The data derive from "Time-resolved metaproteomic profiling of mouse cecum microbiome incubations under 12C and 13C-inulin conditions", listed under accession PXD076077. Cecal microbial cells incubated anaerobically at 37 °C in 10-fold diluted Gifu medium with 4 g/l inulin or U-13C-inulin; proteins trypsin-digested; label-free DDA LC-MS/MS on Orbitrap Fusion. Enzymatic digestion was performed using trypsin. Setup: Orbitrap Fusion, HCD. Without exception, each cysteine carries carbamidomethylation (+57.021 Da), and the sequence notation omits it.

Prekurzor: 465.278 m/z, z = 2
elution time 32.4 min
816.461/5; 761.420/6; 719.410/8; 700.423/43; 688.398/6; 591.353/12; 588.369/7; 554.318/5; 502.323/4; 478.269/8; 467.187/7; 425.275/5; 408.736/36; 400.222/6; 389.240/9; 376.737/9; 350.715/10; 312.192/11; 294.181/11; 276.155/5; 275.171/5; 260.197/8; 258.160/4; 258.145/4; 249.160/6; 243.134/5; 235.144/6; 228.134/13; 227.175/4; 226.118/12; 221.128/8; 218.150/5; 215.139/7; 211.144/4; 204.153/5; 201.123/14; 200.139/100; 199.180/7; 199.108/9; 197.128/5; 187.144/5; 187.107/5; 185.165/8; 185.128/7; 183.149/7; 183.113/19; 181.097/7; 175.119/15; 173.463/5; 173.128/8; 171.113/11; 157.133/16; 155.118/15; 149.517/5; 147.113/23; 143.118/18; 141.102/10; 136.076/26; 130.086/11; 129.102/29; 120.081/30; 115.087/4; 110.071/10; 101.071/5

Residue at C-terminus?
The residue is lysine (K).

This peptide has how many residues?
Its length is 8 residues.

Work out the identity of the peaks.
y1 at 147.11, y2 at 218.15, y4 at 478.27, y5 at 591.35, y6 at 719.41, y7 at 816.46, y7++ at 408.74, b2 at 211.14, y1-H2O at 129.10, y1-NH3 at 130.09, y2-H2O at 200.14, y2-NH3 at 201.12, y7-CH4SO++ at 376.74, y7-NH3++ at 400.22, a2 at 183.15, imm Q at 101.07

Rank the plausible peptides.
#1 LPQILM[Oxidation]AK (confidence 99%)

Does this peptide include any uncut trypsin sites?
No.

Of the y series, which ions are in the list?
y1, y2, y4, y5, y6 and y7.